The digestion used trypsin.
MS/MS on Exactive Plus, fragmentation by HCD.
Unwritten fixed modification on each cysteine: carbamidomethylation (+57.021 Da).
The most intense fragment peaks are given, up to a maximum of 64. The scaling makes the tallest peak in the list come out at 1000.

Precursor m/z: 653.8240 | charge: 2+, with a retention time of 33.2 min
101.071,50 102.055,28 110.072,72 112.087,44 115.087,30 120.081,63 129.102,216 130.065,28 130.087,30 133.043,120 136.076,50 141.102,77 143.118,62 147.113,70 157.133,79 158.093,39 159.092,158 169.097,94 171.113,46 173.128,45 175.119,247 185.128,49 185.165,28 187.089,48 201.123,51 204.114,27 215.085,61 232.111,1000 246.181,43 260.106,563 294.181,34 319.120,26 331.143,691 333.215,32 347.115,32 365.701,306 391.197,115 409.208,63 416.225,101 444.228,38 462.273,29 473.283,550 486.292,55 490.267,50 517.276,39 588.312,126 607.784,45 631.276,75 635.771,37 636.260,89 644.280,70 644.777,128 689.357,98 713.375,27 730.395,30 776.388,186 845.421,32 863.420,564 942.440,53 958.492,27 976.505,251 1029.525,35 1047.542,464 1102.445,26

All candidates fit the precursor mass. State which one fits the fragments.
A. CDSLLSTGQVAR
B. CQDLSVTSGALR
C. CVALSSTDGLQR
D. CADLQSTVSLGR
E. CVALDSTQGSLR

CVALSSTDGLQR (C).

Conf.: 0.99
What each peak is:
m/z 175.12: y1
m/z 473.28: y4
m/z 588.31: y5
m/z 689.36: y6
m/z 776.39: y7
m/z 863.42: y8
m/z 976.51: y9
m/z 1047.54: y10
m/z 260.11: b2
m/z 331.14: b3
m/z 444.23: b4
m/z 158.09: y1-NH3
m/z 958.49: y9-H2O
m/z 1029.53: y10-H2O
m/z 133.04: a1
m/z 232.11: a2
m/z 143.12: VA-CO internal
m/z 157.13: AL-CO internal
m/z 171.11: VA internal
m/z 173.13: LS-CO internal
m/z 185.13: AL internal
m/z 201.12: LS internal
m/z 101.07: immonium Q
m/z 112.09: immonium R-NH3